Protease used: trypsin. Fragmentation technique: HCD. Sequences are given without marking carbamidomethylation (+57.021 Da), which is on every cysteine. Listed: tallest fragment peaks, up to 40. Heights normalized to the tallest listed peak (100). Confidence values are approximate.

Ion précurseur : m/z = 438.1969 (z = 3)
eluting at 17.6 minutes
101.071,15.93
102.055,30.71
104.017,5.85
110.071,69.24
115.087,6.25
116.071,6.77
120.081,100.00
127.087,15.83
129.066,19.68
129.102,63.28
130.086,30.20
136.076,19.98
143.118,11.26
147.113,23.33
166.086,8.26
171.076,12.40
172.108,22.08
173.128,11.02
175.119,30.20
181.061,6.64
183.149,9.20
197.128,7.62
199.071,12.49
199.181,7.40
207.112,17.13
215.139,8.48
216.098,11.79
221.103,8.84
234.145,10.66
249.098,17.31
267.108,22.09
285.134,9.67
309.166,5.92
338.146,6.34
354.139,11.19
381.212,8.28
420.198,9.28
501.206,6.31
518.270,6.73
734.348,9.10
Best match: TNESFSEHFSK 99%
Mods: none
Elemental formula: C57H81N15O21
Calculated mass: 1311.5731 Da
Precursor mass error: -3.3 ppm
Explained intensity: 55%
Bonds covered: 6 of 10
Order not fixed by the main ion series: T1-N2, E3-F5, S6-E7
Peak labels:
101.071,15.93 (?)
102.055,30.71 (immonium E)
104.017,5.85 (?)
110.071,69.24 (immonium H)
115.087,6.25 (?)
116.071,6.77 (?)
120.081,100.00 (immonium F)
127.087,15.83 (?)
129.066,19.68 (?)
129.102,63.28 (y1-H2O)
130.086,30.20 (y1-NH3)
136.076,19.98 (?)
143.118,11.26 (?)
147.113,23.33 (y1)
166.086,8.26 (?)
171.076,12.40 (?)
172.108,22.08 (?)
173.128,11.02 (?)
175.119,30.20 (?)
181.061,6.64 (?)
183.149,9.20 (?)
197.128,7.62 (?)
199.071,12.49 (b2-NH3)
199.181,7.40 (?)
207.112,17.13 (?)
215.139,8.48 (?)
216.098,11.79 (b2)
221.103,8.84 (?)
234.145,10.66 (y2)
249.098,17.31 (?)
267.108,22.09 (?)
285.134,9.67 (?)
309.166,5.92 (?)
338.146,6.34 (?)
354.139,11.19 (SEH internal)
381.212,8.28 (y3)
420.198,9.28 (?)
501.206,6.31 (FSEH internal)
518.270,6.73 (y4)
734.348,9.10 (y6)